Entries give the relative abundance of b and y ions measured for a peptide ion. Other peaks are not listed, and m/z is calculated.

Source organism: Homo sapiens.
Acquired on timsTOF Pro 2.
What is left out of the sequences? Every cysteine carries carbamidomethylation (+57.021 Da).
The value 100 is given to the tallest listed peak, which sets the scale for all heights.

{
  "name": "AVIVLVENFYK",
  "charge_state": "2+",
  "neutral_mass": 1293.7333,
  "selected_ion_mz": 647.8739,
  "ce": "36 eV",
  "mz": [799.398, 457.245, 700.330, 310.176, 1011.551, 571.287, 284.197, 496.349, 912.483, 1124.635],
  "RelativeIntensity": [100, 93, 93, 64, 57, 48, 45, 43, 37, 34],
  "assignment": ["y6", "y3", "y5", "y2", "y8", "y4", "b3", "b5", "y7", "y9"]
}

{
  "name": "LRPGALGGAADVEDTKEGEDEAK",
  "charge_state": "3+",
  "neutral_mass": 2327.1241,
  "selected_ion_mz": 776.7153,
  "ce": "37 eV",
  "mz": [397.238, 625.773, 490.270, 361.719, 347.193, 604.325, 722.431, 675.307, 840.931, 561.251, 1091.517, 432.756, 462.219, 1055.998, 648.284, 793.468, 1006.469, 503.738, 1250.538, 495.304, 905.421, 777.326, 991.477, 608.388, 1029.977, 768.339, 979.532, 1322.670, 539.804, 665.409, 1121.496, 1349.607, 864.505, 1078.600, 776.410],
  "RelativeIntensity": [100, 62, 60, 49, 49, 47, 43, 42, 41, 39, 39, 37, 36, 34, 34, 32, 31, 31, 31, 29, 29, 28, 23, 22, 22, 22, 22, 21, 21, 18, 17, 17, 12, 10, 10],
  "assignment": ["b9(2+)", "y11(2+)", "b11(2+)", "b8(2+)", "y3", "b13(2+)", "b8", "y12(2+)", "b17(2+)", "y10(2+)", "b22(2+)", "b10(2+)", "y4", "b21(2+)", "y6", "b9", "y9", "y9(2+)", "y11", "b5", "y8", "y7", "b20(2+)", "b6", "y21(2+)", "y14(2+)", "b11", "b14", "b12(2+)", "b7", "y10", "y12", "b10", "b12", "b16(2+)"]
}

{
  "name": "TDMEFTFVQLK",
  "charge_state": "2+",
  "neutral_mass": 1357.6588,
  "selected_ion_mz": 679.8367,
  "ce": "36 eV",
  "mz": [882.508, 477.165, 735.440, 1257.618, 1142.591, 1011.551, 634.392, 388.255, 487.324, 348.122, 624.233, 1212.561],
  "RelativeIntensity": [100, 69, 66, 45, 38, 36, 35, 32, 30, 25, 14, 11],
  "assignment": ["y7", "b4", "y6", "y10", "y9", "y8", "y5", "y3", "y4", "b3", "b5", "b10"]
}

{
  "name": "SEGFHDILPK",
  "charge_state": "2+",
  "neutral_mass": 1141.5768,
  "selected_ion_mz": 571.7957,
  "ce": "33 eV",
  "mz": [786.342, 722.420, 558.231, 673.258, 899.426, 926.509, 585.361],
  "RelativeIntensity": [100, 92, 88, 81, 80, 60, 55],
  "assignment": ["b7", "y6", "b5", "b6", "b8", "y8", "y5"]
}

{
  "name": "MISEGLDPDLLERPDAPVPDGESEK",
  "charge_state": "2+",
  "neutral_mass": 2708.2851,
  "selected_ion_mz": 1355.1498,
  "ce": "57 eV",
  "mz": [549.251, 761.331, 958.419, 746.339, 957.452],
  "RelativeIntensity": [100, 86, 56, 50, 36],
  "assignment": ["y5", "y7", "b9", "b7", "y9"]
}

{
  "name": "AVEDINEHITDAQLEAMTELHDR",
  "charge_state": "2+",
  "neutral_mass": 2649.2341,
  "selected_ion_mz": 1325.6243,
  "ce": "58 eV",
  "mz": [771.352, 1237.570, 1629.754, 669.331, 1021.495],
  "RelativeIntensity": [100, 94, 80, 65, 41],
  "assignment": ["b7", "b11", "y14", "y5", "b9"]
}

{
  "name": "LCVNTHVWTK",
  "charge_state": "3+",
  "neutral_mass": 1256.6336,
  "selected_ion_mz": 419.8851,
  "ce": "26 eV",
  "mz": [434.240, 492.767, 533.308, 572.782, 771.415, 248.160, 885.458, 824.408, 670.367, 443.233, 984.526],
  "RelativeIntensity": [100, 63, 48, 48, 43, 38, 35, 31, 27, 26, 18],
  "assignment": ["y3", "y8(2+)", "y4", "y9(2+)", "y6", "y2", "y7", "b7", "y5", "y7(2+)", "y8"]
}